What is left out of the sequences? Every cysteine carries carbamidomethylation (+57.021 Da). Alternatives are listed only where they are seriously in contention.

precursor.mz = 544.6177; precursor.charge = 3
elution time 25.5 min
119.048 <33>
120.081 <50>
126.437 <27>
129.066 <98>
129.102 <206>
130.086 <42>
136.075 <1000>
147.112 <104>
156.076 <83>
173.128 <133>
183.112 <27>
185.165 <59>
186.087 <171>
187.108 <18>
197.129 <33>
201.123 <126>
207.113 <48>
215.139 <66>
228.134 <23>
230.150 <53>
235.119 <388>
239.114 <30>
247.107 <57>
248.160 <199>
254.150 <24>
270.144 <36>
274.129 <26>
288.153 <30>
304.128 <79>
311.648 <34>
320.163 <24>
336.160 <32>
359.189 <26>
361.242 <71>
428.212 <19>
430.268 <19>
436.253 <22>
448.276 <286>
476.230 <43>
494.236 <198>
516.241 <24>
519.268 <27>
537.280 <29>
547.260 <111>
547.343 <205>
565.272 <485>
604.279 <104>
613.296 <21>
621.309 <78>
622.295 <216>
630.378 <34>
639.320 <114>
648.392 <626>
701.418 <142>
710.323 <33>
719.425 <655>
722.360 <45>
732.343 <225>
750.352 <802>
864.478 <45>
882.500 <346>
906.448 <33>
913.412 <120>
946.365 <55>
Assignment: HPTTGAGQYATVSLTK
Probability correct: 0.99
Modifications: none; Elemental formula: C71H114N20O24; Mass error: -0.1 ppm; Matched intensity: 88%; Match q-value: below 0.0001; Source protein: laccase (SMACR_06098, A0A8S8ZT16); Location: 256-271; Organism: Sordaria macrospora; Measured neutral mass: 1630.831 Da
Fragment matches: 129.066 internal GA, 129.102 y1-H2O, 130.086 y1-NH3, 136.075 immonium Y, 147.112 y1, 173.128 internal TV-CO, 183.112 internal TV-H2O, 186.087 internal GQ, 187.108 internal VS, 197.129 internal LT-H2O, 201.123 internal TV, 215.139 internal LT, 230.150 y2-H2O, 235.119 b2, 248.160 y2, 270.144 internal TVS-H2O, 288.153 internal TVS, 311.648 b7++, 359.189 internal ATVS, 361.242 y3, 428.212 internal PTTGA, 430.268 y4-H2O, 448.276 y4, 476.230 b5-H2O, 494.236 b5, 537.280 a6, 547.260 b6-H2O, 547.343 y5, 565.272 b6, 604.279 b7-H2O, 622.295 b7, 630.378 y6-H2O, 648.392 y6, 701.418 y7-H2O, 719.425 y7, 722.360 a8, 732.343 b8-H2O, 750.352 b8, 864.478 y8-H2O, 882.500 y8, 913.412 b9

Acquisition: Derived from Sordaria macrospora. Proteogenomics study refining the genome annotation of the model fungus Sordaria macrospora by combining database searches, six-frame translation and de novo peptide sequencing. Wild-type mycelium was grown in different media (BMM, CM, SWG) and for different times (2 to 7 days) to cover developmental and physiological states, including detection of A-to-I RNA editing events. Sample conditions: strain: R19027 (wild type); genotype: wild type; genome: PRJNA391581; material: mycelium; time: 7 days; medium: BMM liquid medium; method: trypsin digestion, pH 8. The proteins had been digested by trypsin.